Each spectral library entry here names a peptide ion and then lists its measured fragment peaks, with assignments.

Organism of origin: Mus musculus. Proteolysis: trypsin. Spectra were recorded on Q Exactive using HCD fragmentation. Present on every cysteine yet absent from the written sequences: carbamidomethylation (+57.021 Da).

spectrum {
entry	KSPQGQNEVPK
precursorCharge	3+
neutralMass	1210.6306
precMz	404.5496
(84.045 99) Imm-E-H2O
(84.081 51) Imm-K-NH3
(86.097 11)
(87.056 4) Imm-N
(101.071 19) Imm-Q
(101.108 3) a1
(102.055 10) Imm-E
(110.072 13)
(115.087 5)
(120.081 4)
(126.092 3)
(127.112 4)
(129.066 8)
(129.102 61) y1-H2O
(130.087 11) y1-NH3
(131.118 2)
(136.076 18)
(147.113 28) y1
(149.023 4)
(158.092 3)
(169.061 2)
(175.119 4)
(181.134 3)
(185.092 3)
(186.087 9)
(198.123 10) b2-H2O
(198.615 3)
(202.118 4)
(216.134 15) b2
(221.126 4) b4²⁺
(226.082 4)
(226.119 15)
(226.154 18) y2-H2O
(244.093 11)
(244.165 100) y2
(249.637 4) b5²⁺
(266.113 3)
(283.141 5) int(PQG)
(300.164 4)
(313.186 9) b3
(327.926 3)
(330.213 21)
(338.639 3)
(343.234 11) y3
(369.176 3)
(409.176 3)
(411.201 3) int(PQGQ)
(424.218 3) b4-NH3
(441.244 8) b4
(472.272 3) y4
(489.361 2)
(498.269 4) b5
(499.264 3)
(513.724 3)
(515.291 10)
(566.223 3)
(569.293 8) y5-NH3
(586.318 19) y5
(641.484 3)
(662.326 3)
(697.348 3) y6-NH3
(754.366 4) y7-NH3
(771.398 4) y7
(1105.729 2)
}
Estimated confidence: very likely